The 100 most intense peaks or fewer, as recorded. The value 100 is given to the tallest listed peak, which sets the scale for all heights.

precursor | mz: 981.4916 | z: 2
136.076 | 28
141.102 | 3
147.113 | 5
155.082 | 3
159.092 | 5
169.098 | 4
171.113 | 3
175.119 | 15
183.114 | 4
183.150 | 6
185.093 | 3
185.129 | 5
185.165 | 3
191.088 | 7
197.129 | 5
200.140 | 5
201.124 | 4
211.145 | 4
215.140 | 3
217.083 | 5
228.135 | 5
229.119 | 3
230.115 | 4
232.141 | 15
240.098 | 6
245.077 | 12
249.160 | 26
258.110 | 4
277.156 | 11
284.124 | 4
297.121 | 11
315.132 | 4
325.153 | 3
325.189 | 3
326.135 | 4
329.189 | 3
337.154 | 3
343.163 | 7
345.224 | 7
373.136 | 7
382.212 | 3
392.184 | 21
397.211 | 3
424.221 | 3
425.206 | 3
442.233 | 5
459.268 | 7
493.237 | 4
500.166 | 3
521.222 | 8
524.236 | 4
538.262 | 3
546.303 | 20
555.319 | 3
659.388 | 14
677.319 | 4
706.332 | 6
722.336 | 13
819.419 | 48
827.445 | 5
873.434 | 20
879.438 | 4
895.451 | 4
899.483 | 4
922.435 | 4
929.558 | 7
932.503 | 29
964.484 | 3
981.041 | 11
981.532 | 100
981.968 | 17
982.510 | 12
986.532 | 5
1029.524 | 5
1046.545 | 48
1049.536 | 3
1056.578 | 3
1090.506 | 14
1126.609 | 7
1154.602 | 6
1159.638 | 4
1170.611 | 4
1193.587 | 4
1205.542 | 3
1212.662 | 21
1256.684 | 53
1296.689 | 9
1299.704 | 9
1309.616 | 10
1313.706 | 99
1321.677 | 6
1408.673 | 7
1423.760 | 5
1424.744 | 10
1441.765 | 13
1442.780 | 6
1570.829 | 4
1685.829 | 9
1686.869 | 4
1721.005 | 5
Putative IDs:
1. YLDEQGPINLC(+57.02)LSNLGR | 99%
Molecular formula: C84H136N24O28S | Theoretical neutral mass: 1960.9677 Da | Mass error: +0.5 ppm | Matched intensity: 59% | Backbone bonds with an ion: 15 of 16 | Species: Streptomyces rimosus | Order not shown by the fragments: Y1-L2
Peak labels: Imm-Y = 136.076 | int(GP) = 155.082 | int(LG) = 171.113 | y1 = 175.119 | int(LS-H2O) = 183.114 | int(PI-CO) = 183.150 | int(IN-CO) = 200.140 | int(LS) = 201.124 | int(PI) = 211.145 | int(DE-CO) = 217.083 | int(IN) = 228.135 | int(LD) = 229.119 | int(EQ-CO) = 230.115 | y2 = 232.141 | int(EQ-H2O) = 240.098 | int(DE) = 245.077 | a2 = 249.160 | int(EQ) = 258.110 | b2 = 277.156 | int(EQG-H2O) = 297.121 | int(EQG) = 315.132 | int(PIN) = 325.189 | y3 = 345.224 | int(DEQ) = 373.136 | int(GPIN) = 382.212 | b3 = 392.184 | y4 = 459.268 | b4 = 521.222 | y5 = 546.303 | y6 = 659.388 | y7 = 819.419 | y8 = 932.503 | y9-NH3 = 1029.524 | y9 = 1046.545 | y10 = 1159.638 | y11 = 1256.684 | y12-NH3 = 1296.689 | y12 = 1313.706 | y13-H2O = 1423.760 | y13-NH3 = 1424.744 | y13 = 1441.765 | y13 iso1 = 1442.780 | y15 = 1685.829

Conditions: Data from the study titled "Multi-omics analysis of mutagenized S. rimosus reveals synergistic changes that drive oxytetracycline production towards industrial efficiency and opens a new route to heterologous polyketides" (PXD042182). Source species: Streptomyces rimosus subsp. rimosus. Experimental condition: material: cells. Proteins were proteolysed with trypsin. MS instrument: Q Exactive HF. Peaks come from MaxQuant's processed lists, in which most multiply charged fragments are given as 1+.